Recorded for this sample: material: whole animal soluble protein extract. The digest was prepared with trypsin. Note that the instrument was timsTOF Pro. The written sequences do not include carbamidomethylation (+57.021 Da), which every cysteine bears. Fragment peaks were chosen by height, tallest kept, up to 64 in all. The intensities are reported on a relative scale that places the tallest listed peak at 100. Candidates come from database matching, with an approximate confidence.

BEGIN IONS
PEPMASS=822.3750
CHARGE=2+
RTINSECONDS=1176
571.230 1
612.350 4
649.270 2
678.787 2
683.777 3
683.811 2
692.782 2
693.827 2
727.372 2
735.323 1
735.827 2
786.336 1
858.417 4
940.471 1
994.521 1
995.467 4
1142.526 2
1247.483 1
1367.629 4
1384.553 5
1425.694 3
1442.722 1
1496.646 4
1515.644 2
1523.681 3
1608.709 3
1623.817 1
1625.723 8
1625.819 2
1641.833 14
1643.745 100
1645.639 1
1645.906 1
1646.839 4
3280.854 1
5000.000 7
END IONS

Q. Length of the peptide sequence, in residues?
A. A total of 13 residues.

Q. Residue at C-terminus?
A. That is lysine (K).

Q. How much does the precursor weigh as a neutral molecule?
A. Evaluating 2 × (m/z − 1.00728) gives 1642.735 Da.

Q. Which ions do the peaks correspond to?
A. 612.350 y5, 649.270 b5, 683.777 b11-H2O 2+, 683.811 y11-H2O 2+, 692.782 b11 2+, 727.372 y6, 786.336 b6, 858.417 y7, 995.467 y8, 1142.526 y9, 1247.483 b10, 1367.629 y11-NH3, 1384.553 b11, 1643.745 parent

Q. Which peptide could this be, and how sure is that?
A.
1. MQQNFHMDQSHIK: near certain, 99%

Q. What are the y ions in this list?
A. y5, y6, y7, y8 and y9.

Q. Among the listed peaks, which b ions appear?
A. b5, b6, b10 and b11.

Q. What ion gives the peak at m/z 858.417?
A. The ion y7 gives the peak at m/z 858.417; it corresponds to the last 7 residues (MDQSHIK), charge 1+.